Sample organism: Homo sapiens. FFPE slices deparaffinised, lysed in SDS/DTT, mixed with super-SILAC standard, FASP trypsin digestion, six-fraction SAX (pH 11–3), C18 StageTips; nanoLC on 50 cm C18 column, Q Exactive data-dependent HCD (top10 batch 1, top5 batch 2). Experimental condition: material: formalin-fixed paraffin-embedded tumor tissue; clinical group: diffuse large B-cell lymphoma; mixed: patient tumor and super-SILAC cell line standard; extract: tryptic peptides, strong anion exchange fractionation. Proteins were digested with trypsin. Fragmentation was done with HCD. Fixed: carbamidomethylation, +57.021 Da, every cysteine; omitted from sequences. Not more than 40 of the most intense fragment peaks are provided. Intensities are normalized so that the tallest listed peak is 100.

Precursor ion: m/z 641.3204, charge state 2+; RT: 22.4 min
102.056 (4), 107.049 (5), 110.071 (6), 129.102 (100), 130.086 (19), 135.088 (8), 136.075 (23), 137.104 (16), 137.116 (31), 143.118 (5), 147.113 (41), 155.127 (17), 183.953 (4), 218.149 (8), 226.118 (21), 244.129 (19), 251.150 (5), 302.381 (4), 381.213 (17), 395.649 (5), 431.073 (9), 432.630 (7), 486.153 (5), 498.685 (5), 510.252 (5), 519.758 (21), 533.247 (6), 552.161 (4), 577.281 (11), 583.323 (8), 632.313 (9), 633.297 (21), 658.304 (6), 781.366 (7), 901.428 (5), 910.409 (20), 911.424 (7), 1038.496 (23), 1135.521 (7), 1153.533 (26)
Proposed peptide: KN(deam)KEEAAEYAK (99%)
PTMs: deamidation on N2 | Elemental formula: C55H88N14O21 | Monoisotopic mass: 1280.6248 Da | Error: +1.1 ppm | Bond coverage: 8 of 10 | Precursor neutral mass: 1280.626 Da | Residues the ladder does not order: E5-A7
Assigned peaks: 102.056 imm E | 129.102 y1-H2O | 130.086 y1-NH3 | 136.075 imm Y | 147.113 y1 | 218.149 y2 | 226.118 b2-H2O | 244.129 b2 | 381.213 y3 | 510.252 y4 | 519.758 y9 2+ | 577.281 y10 2+ | 632.313 p-H2O 2+ | 781.366 y7 | 901.428 b8 | 910.409 y8 | 1038.496 y9 | 1135.521 b10 | 1153.533 y10